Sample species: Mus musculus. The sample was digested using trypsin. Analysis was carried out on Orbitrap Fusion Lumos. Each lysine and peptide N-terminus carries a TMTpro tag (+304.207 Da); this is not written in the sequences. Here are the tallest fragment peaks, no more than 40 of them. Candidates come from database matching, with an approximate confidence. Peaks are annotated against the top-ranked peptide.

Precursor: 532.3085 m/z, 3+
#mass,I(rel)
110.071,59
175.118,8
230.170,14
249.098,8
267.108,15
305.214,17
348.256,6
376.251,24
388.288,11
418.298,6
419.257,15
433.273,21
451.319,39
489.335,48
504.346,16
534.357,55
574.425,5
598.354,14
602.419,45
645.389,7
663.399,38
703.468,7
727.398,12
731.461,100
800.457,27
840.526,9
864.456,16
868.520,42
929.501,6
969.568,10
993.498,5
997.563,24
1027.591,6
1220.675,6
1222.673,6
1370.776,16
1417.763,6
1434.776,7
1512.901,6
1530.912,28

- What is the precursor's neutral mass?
  1593.904 Da, which is the difference m/z − 1.00728 multiplied by 3.

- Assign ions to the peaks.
  110.071 [immonium H]; 249.098 [internal EH-18]; 267.108 [internal EH]; 305.214 [intact tag]; 348.256 [a1]; 376.251 [b1]; 451.319 [y1]; 489.335 [b2]; 534.357 [y2-64]; 574.425 [a3]; 598.354 [y2]; 602.419 [b3]; 663.399 [y3-64]; 703.468 [a4]; 727.398 [y3]; 731.461 [b4]; 800.457 [y4-64]; 840.526 [a5]; 864.456 [y4]; 868.520 [b5]; 929.501 [y5-64]; 969.568 [a6]; 993.498 [y5]; 997.563 [b6]

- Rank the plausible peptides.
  {"ALIEHEM[Oxidation]K": 0.99}